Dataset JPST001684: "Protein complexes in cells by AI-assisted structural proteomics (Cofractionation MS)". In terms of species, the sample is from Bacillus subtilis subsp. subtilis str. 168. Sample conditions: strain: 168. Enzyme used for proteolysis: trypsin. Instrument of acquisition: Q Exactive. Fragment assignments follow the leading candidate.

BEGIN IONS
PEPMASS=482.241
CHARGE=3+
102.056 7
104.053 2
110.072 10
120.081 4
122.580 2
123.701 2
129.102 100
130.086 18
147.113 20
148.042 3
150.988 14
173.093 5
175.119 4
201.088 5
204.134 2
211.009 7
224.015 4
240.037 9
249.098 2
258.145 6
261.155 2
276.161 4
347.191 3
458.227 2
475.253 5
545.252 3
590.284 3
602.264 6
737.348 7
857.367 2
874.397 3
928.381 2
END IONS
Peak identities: 102.06: imm(E), 110.07: imm(H), 120.08: imm(F), 129.10: y1-H2O, 130.09: y1-NH3, 147.11: y1, 258.15: y2-H2O, 276.16: y2, 347.19: y3, 458.23: y4-NH3, 475.25: y4, 590.28: y5, 602.26: y10++, 737.35: y6, 857.37: y7-NH3, 874.40: y7
First choice: LKAEEHFDQAEK
Posterior probability: 0.99
Calculated monoisotopic mass: 1443.6994 Da
Bonds covered: 8 of 11
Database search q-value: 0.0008
Source protein: Uncharacterized protein YrhO (yrhO, O05405)
Location: 84-95
Protein's organism: Bacillus subtilis